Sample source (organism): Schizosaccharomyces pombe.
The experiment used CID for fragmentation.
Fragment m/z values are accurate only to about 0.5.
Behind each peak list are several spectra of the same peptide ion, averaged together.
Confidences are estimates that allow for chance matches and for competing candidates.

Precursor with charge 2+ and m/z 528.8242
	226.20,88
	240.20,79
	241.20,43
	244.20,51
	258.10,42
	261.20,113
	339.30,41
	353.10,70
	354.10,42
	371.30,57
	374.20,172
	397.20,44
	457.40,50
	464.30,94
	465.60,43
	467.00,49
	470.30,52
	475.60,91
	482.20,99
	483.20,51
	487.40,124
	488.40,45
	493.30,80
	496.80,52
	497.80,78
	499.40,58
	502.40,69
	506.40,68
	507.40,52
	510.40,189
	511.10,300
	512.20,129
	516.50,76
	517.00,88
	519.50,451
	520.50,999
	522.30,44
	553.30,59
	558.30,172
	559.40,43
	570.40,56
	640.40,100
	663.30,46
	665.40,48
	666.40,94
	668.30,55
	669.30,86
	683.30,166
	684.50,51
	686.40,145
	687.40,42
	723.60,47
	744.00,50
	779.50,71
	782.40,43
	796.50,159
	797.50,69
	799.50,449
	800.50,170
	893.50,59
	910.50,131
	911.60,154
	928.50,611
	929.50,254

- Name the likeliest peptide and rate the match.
  KEIQAILNK [0.99]

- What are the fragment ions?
  928.50: y8, 519.50: prec-H2O++, 799.50: y7, 929.50: y8 13C, 558.30: y5, 374.20: y3, 800.50: y7 13C, 683.30: b6, 796.50: b7, 686.40: y6, 910.50: b8, 487.40: y4, 261.20: y2, 482.20: b4-NH3, 666.40: b6-NH3, 669.30: y6-NH3, 240.20: b2-H2O, 779.50: b7-NH3, 353.10: b3-H2O, 797.50: b7 13C, 893.50: b8-NH3, 553.30: b5-NH3, 499.40: b4, 371.30: b3, 570.40: b5, 470.30: y4-NH3, 665.40: b6-H2O, 488.40: y4 13C, 559.40: y5 13C, 687.40: y6 13C, 258.10: b2